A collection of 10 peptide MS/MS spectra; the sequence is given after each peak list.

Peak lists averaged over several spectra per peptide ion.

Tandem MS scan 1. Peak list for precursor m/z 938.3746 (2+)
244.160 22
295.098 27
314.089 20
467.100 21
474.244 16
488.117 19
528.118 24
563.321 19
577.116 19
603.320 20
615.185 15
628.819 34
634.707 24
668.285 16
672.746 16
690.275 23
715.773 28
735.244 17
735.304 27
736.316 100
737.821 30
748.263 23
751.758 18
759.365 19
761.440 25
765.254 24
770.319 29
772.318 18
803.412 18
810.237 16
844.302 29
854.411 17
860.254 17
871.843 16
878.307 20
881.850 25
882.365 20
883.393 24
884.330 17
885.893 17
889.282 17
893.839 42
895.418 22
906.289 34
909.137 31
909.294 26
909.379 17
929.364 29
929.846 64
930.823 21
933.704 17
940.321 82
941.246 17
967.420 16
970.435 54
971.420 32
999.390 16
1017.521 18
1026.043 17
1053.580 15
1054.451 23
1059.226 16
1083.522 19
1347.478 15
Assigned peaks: 244.160 y2 | 770.319 y6 | 883.393 y7 | 970.435 y8 | 1083.522 y9 | 736.316 y12^2 | 906.289 b7 | 871.843 y14-18^2 | 889.282 b7-17 | 878.307 a7 | 929.364 precursor-18^2 | 929.846 precursor-17^2
Possible identities:
1. DC(+57.02)ENC(+57.02)NISLDNHC(+57.02)PK, 0.90
Elemental formula: C72H114N24O29S3
Theoretical neutral mass: 1874.7346 Da
Order not fixed by the main ion series: D1-E3, N4-N6, D10-C13, P14-K15

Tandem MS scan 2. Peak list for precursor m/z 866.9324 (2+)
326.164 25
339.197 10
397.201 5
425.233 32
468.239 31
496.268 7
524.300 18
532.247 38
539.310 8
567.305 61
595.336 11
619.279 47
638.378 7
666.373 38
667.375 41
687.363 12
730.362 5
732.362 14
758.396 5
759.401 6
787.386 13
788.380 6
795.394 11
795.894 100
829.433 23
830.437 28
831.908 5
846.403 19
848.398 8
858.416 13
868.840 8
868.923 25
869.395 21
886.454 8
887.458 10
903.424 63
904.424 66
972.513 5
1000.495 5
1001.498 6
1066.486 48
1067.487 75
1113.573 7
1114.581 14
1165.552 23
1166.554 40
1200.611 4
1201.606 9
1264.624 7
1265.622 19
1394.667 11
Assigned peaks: 532.247 y4 | 619.279 y5 | 732.362 y6 | 904.424 y8 | 1067.487 y9 | 1166.554 y10 | 1265.622 y11 | 1394.667 y12 | 795.894 y14^2 | 339.197 b4 | 468.239 b5 | 567.305 b6 | 666.373 b7 | 829.433 b8 | 886.454 b9 | 1001.498 b10 | 1114.581 b11 | 1201.606 b12 | 787.386 y14-17^2 | 539.310 a6 | 638.378 a7 | 858.416 precursor-17^2 | 326.164 internal-PVE | 397.201 internal-APVE | 425.233 internal-PVEV | 524.300 internal-PVEVV | 687.363 internal-PVEVVY
Possible identities:
1. AAPVEVVYGN(+0.98)ISPEMR, 0.99
Elemental formula: C76H121N19O25S
Theoretical neutral mass: 1731.8502 Da
Order not fixed by the main ion series: P3-V4, P13-R16

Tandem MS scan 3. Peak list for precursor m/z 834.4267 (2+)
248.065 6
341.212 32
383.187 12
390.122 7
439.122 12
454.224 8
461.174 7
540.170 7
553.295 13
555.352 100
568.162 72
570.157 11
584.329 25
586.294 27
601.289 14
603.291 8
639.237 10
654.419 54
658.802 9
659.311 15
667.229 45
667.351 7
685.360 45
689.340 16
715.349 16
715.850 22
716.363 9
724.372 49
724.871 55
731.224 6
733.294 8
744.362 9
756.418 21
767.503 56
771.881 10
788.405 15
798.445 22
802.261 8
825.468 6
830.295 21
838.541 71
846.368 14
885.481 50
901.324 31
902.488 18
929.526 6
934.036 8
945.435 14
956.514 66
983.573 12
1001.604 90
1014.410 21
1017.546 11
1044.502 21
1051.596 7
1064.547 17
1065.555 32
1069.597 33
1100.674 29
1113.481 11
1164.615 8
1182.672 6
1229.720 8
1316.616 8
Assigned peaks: 555.352 y5 | 654.419 y6 | 767.503 y7 | 838.541 y8 | 1001.604 y9 | 1100.674 y10 | 1229.720 y11 | 439.122 b3 | 568.162 b4 | 667.229 b5 | 830.295 b6 | 901.324 b7 | 1014.410 b8 | 1113.481 b9 | 248.065 a2 | 540.170 a4 | 639.237 a5
Possible identities:
1. DC(+57.02)YEVYALVPGLLR, 0.99
Elemental formula: C76H118N18O22S
Theoretical neutral mass: 1666.8389 Da
Order not fixed by the main ion series: D1-Y3, P10-R14

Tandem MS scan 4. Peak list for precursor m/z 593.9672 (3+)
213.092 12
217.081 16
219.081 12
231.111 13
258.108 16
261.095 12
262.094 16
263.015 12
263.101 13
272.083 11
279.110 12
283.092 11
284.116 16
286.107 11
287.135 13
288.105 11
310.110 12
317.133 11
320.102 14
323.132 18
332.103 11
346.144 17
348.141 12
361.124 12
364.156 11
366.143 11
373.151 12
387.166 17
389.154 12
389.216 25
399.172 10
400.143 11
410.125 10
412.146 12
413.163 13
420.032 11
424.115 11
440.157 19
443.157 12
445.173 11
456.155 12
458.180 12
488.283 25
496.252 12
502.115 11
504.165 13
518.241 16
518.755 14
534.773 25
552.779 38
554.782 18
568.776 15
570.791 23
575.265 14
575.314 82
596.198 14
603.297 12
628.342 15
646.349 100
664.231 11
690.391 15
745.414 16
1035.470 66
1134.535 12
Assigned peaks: 389.216 y3 | 488.283 y4 | 575.314 y5 | 646.349 y6 | 745.414 y7 | 690.391 b6 | 1035.470 b9 | 518.241 b9^2 | 1134.535 b10 | 603.297 b11^2 | 628.342 y6-18 | 332.103 internal-TDD
Possible identities:
1. ARLTFTDDDVASVVDR, 0.90
Elemental formula: C75H122N22O28
Theoretical neutral mass: 1778.8799 Da
Order not fixed by the main ion series: A1-T6, V14-R16

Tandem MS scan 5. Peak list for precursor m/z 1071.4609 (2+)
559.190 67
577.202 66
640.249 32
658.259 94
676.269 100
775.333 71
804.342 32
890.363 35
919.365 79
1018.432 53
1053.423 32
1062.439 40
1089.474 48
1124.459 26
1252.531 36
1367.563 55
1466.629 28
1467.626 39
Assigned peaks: 804.342 y6 | 919.365 y7 | 1018.432 y8 | 1089.474 y9 | 1252.531 y10 | 1367.563 y11 | 1466.629 y12 | 577.202 b6 | 676.269 b7 | 775.333 b8 | 890.363 b9 | 1053.423 b10 | 1124.459 b11 | 559.190 b6-18 | 658.259 b7-18 | 1062.439 precursor-18^2 | 1467.626 y12 M+1
Possible identities:
1. DSASDTVVDYAVDEDEFHK, 0.99
Elemental formula: C91H132N22O38
Theoretical neutral mass: 2140.9073 Da
Order not fixed by the main ion series: D1-T6, E14-K19

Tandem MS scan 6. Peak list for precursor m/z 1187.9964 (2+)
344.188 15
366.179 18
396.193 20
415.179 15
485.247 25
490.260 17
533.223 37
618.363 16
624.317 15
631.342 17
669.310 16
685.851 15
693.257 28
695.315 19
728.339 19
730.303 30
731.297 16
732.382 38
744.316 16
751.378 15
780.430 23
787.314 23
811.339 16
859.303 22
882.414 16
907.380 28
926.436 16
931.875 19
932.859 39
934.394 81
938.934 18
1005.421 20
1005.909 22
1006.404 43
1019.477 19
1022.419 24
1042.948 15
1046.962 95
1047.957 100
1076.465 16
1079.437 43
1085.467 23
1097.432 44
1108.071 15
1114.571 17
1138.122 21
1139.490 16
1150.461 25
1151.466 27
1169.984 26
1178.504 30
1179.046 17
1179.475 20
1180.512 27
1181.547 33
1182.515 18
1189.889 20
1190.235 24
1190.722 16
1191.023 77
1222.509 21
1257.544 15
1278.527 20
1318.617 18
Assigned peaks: 533.223 y5 | 693.257 y6 | 907.380 y8 | 1022.419 y9 | 1150.461 y10 | 1278.527 y12 | 931.875 y17^2 | 1005.421 y18^2 | 366.179 b3 | 730.303 b6 | 787.314 b7 | 934.394 b8 | 1097.432 b9 | 1079.437 b9-18 | 1179.475 precursor-17^2 | 731.297 b6 M+1 | 1005.909 y18^2 M+1 | 1006.404 y18^2 M+2 | 1151.466 y10 M+1
Possible identities:
1. AFFFGC(+57.02)GFYGAQDTLC(+57.02)DDAGR, 0.99
Elemental formula: C105H143N27O33S2
Theoretical neutral mass: 2373.9783 Da
Order not fixed by the main ion series: A1-F3, G5-C6, G10-A11, T14-L15, D17-R21

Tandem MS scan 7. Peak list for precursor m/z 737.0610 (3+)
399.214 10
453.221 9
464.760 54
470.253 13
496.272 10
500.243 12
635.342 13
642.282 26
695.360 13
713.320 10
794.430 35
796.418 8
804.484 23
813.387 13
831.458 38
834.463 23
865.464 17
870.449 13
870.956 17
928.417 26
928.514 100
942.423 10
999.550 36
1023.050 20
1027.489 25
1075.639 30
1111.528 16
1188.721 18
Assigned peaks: 635.342 y5 | 831.458 y7 | 928.514 y8 | 464.760 y8^2 | 999.550 y9 | 870.449 y17^2 | 399.214 b4 | 470.253 b5 | 695.360 b8 | 794.430 b9 | 865.464 b10 | 1111.528 b12 | 870.956 y17^2 M+1
Possible identities:
1. AVVEAPAGVAMDVAPPVIAFER, 0.90
Elemental formula: C100H161N25O29S
Theoretical neutral mass: 2208.1613 Da
Order not fixed by the main ion series: A1-E4, P6-G8, M11-D12, P16-V17, I18-R22

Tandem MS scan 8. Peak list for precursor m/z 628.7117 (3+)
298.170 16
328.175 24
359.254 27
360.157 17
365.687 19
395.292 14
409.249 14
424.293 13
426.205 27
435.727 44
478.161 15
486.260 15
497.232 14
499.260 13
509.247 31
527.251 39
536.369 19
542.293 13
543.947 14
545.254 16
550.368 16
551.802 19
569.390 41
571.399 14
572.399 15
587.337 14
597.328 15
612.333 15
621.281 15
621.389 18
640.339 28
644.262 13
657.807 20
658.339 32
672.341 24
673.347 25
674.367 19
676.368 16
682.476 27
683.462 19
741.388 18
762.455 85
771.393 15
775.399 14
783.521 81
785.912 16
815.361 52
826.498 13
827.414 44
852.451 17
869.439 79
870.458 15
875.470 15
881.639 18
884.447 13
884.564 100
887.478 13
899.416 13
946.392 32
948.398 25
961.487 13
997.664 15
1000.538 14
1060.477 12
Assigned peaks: 359.254 y3 | 569.390 y5 | 682.476 y6 | 783.521 y7 | 884.564 y8 | 997.664 y9 | 545.254 b4 | 658.339 b5 | 887.478 b7 | 1000.538 b8 | 762.455 y13-18^2 | 826.498 y14-18^2 | 527.251 b4-18 | 640.339 b5-18 | 869.439 b7-18 | 870.458 b7-17 | 435.727 b7-17^2 | 542.293 b9-18^2
Possible identities:
1. DVKW(+15.99)LQTITTLPILVK, 0.99
Elemental formula: C89H150N20O24
Theoretical neutral mass: 1883.1132 Da
Order not fixed by the main ion series: D1-W4, Q6-T7, P12-I13, L14-K16

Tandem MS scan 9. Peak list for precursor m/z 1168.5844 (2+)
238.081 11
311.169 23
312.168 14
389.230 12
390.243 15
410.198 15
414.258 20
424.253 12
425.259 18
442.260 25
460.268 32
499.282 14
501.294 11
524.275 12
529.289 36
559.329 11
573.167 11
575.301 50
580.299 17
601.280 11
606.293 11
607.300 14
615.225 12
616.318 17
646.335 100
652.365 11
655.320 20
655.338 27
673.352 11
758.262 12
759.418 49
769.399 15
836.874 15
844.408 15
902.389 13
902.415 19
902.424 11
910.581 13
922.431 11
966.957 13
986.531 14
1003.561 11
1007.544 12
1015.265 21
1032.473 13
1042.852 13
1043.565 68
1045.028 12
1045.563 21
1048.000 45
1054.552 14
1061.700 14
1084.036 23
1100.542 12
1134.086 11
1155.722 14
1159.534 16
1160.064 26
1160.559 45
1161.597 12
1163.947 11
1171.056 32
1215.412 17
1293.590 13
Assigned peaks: 389.230 y3 | 460.268 y4 | 575.301 y5 | 646.335 y6 | 759.418 y7 | 986.531 y9 | 1043.565 y10 | 1048.000 y20^2 | 442.260 b5 | 529.289 b6 | 616.318 b7 | 673.352 b8 | 902.424 b10 | 1293.590 b13 | 311.169 b4-18 | 424.253 b5-18 | 655.338 b8-18 | 769.399 b9-18 | 501.294 a6 | 1159.534 precursor-18^2 | 1160.064 precursor-17^2 | 1160.559 precursor-17^2 M+1
Possible identities:
1. AVASISSGNDEYVGNLIADALEK, 0.99
Elemental formula: C100H162N26O38
Theoretical neutral mass: 2335.1543 Da
Order not fixed by the main ion series: A1-A3, S4-I5, N9-D10, E11-V13, N15-L16, L21-K23

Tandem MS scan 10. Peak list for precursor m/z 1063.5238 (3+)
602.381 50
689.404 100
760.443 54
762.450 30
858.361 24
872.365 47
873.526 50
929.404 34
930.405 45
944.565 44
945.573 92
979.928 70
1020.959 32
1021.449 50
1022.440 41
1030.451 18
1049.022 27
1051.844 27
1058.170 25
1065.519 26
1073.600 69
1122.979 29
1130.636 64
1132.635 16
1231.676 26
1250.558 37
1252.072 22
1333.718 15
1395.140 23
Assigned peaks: 602.381 y6 | 689.404 y7 | 760.443 y8 | 873.526 y9 | 944.565 y10 | 1073.600 y11 | 1130.636 y12 | 1231.676 y13 | 872.365 b14^2 | 1122.979 b19^2 | 1250.558 b22^2 | 1020.959 b17-18^2 | 1021.449 b17-17^2
Possible identities:
1. ANEAENYFRPDC(+57.02)LYLTTGEAIASLSALAK, 0.90
Elemental formula: C140H218N36O47S
Theoretical neutral mass: 3187.5496 Da
Order not fixed by the main ion series: A1-Y14, L15-T16, L24-K29

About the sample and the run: Biological source: Zea mays. Method used for fragmentation: CID.